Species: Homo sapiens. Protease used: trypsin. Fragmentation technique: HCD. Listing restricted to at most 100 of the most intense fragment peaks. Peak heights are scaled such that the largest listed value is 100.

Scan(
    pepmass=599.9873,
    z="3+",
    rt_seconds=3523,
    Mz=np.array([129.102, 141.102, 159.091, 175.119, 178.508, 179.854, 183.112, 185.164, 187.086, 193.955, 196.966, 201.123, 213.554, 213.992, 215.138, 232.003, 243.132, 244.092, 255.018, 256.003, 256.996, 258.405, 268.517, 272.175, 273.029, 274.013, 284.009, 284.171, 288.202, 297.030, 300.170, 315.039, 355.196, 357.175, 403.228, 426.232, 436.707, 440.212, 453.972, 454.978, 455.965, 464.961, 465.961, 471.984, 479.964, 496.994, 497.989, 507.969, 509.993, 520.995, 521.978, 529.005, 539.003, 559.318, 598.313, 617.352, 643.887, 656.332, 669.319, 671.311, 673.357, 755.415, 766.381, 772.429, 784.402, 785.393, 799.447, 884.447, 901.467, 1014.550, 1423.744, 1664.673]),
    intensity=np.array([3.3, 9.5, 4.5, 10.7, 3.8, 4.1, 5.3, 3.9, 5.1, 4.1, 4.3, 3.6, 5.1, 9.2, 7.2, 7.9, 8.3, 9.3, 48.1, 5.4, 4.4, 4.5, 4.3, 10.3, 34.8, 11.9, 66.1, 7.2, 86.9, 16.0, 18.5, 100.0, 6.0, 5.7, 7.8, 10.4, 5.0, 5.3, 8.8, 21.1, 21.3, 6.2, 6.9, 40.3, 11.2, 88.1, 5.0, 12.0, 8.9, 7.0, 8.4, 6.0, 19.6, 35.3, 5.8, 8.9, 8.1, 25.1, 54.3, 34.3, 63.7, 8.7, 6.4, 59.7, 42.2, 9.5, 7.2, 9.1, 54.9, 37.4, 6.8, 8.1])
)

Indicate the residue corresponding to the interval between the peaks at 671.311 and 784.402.
That is a gap of 113.091, so it matches leucine or isoleucine (L/I) (residue mass 113.084).

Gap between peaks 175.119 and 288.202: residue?
The gap amounts to 113.083; the matching residue is leucine or isoleucine (L/I) at residue mass 113.084.

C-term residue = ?
The residue is arginine (R).

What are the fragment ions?
y1 +R at 175.119, y2 +L at 288.202, y3 +D at 403.228, y5 +GV at 559.318, y6 +N at 673.357, y7 +V at 772.429, y8 +E at 901.467, y9 +L at 1014.550, b2 +LW at 300.170, b6 at 671.311, b7 +I at 784.402, y6-NH3 at 656.332, y7-NH3 at 755.415, y8-NH3 at 884.447, b7-H2O at 766.381, a2 at 272.175, internal-AGD at 244.092, internal-DQI at 357.175, immonium W at 159.091

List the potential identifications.
LWAGDQILEVNGVDLR - firm

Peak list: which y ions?
y1, y2, y3, y5, y6, y7, y8 and y9.